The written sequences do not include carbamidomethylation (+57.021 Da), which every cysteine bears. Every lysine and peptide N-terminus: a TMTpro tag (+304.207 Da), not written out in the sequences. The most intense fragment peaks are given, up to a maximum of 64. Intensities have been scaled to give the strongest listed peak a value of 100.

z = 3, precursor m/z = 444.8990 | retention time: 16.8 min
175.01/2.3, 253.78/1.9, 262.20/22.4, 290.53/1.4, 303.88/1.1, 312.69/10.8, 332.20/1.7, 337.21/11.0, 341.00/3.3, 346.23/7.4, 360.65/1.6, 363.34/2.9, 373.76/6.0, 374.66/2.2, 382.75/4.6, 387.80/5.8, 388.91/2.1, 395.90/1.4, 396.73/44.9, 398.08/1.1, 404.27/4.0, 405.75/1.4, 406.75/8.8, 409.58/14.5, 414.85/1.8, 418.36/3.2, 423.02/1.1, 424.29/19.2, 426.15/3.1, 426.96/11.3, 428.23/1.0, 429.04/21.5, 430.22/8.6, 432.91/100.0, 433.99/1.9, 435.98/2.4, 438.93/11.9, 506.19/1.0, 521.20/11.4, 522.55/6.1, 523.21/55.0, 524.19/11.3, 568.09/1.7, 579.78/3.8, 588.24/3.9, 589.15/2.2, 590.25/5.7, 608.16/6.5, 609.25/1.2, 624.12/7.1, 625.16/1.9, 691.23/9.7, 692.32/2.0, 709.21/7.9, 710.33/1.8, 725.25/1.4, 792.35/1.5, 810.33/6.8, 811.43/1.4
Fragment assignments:
m/z 175.01: y1 +R
m/z 426.15: y3 +NH
m/z 523.21: y4 +P
m/z 262.20: y4^2+
m/z 624.12: y5 +T
m/z 312.69: y5^2+
m/z 725.25: y6 +T
m/z 406.75: y7^2+ +S
m/z 521.20: b2 +SE
m/z 608.16: b3 +S
m/z 709.21: b4 +T
m/z 810.33: b5 +T
m/z 579.78: b8^2+ +PNH
m/z 590.25: b3-18
m/z 691.23: b4-18
m/z 346.23: b4-18^2+
m/z 396.73: b5-18^2+
m/z 438.93: precursor-18^3+
m/z 524.19: y4 isotope
m/z 609.25: b3 isotope
m/z 625.16: y5 isotope
m/z 692.32: b4-18 isotope
m/z 710.33: b4 isotope
m/z 811.43: b5 isotope
Candidate: SESTTPNHR
Reliability: 99%
Modifications: only the fixed ones
Theoretical neutral mass: 1331.6754 Da
Explained intensity: 49%
Bond coverage: 6 of 8
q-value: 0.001
From protein: Muscular LMNA-interacting protein (MLIP, Q5VWP3)
Organism: Homo sapiens
Observed mass: 1331.675 Da

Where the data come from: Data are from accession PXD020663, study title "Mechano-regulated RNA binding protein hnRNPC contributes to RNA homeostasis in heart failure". Origin (species): Homo sapiens. The study asks how extracellular matrix remodelling in heart failure changes the RNA-binding protein hnRNPC, its localisation to the sarcomeric Z-disk, and alternative splicing. The proteomics part uses hnRNPC immunoprecipitation and TMT-labelled quantitative proteomics. Proteolytic enzyme: trypsin. Run on Orbitrap Fusion Lumos, fragmented with CID. Fragment m/z values are accurate only to about 0.5.